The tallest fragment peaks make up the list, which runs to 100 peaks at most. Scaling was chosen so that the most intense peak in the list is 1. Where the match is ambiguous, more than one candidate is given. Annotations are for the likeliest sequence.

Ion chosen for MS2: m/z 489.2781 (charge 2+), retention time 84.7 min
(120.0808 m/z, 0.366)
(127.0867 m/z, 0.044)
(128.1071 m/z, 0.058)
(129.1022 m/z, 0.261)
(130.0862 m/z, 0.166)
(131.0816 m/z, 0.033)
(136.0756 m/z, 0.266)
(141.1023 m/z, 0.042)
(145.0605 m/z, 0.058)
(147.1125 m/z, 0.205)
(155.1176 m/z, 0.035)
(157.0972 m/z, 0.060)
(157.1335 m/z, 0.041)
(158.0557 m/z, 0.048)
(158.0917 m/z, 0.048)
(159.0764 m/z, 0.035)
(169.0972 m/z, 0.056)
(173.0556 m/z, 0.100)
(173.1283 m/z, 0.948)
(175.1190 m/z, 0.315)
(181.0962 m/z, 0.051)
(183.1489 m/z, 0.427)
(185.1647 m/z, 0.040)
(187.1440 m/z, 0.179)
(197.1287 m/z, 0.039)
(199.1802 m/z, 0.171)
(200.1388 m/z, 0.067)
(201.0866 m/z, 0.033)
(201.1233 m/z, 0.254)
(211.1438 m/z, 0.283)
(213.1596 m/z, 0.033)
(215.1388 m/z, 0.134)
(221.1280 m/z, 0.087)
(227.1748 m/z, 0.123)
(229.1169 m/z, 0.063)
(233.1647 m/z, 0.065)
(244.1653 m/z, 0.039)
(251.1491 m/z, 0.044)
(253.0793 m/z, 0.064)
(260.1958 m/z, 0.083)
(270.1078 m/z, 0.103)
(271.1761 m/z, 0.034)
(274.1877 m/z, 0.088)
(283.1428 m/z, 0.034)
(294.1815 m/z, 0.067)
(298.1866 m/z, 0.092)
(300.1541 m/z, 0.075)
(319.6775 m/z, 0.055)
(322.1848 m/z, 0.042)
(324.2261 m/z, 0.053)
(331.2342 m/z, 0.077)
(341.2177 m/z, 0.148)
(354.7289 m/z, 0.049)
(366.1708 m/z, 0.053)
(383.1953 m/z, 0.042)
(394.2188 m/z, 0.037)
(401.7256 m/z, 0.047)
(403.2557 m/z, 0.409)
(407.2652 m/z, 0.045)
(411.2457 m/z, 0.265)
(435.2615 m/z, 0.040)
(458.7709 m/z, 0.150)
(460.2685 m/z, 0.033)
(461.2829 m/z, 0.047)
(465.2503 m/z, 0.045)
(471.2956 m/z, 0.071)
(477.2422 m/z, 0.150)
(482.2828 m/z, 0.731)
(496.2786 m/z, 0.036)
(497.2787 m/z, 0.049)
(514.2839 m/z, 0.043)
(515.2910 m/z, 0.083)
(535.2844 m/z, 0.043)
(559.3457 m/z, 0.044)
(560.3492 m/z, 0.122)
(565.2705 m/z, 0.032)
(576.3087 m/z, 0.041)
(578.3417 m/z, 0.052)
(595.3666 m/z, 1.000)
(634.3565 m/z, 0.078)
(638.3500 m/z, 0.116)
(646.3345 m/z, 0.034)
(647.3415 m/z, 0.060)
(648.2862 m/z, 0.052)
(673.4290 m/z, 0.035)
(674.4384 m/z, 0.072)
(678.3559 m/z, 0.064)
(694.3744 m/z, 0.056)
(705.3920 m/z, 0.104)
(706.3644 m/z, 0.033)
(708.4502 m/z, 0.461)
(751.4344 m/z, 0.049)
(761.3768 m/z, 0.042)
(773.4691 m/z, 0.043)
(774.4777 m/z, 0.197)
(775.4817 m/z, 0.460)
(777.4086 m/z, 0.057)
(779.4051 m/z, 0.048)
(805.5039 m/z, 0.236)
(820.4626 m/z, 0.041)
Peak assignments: 175.1190 y1 | 274.1877 y2 | 411.2457 y3 | 482.2828 y4 | 595.3666 y5 | 298.1866 y5^2 | 708.4502 y6 | 354.7289 y6^2 | 805.5039 y7 | 403.2557 y7^2 | 173.0556 b1 | 270.1078 b2 | 383.1953 b3 | 496.2786 b4 | 158.0917 y1-NH3 | 394.2188 y3-NH3 | 578.3417 y5-NH3 | 145.0605 a1 | 322.1848 internal LAH | 324.2261 internal PLL
Top hit: [Carbamyl]-EPLLAHVR (0.99)
Monoisotopic mass: 976.5454 Da; Bonds covered: 7 of 7; Species: Homo sapiens

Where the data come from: Derived from Homo sapiens. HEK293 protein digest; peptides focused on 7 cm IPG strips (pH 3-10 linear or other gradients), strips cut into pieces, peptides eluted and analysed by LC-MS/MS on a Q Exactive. Sample conditions: run type: fraction series; strain: HEK293; material: cells; dose: 250 µg peptide; fraction: 04. Proteins were cut into peptides with trypsin. The spectra were recorded with HCD fragmentation.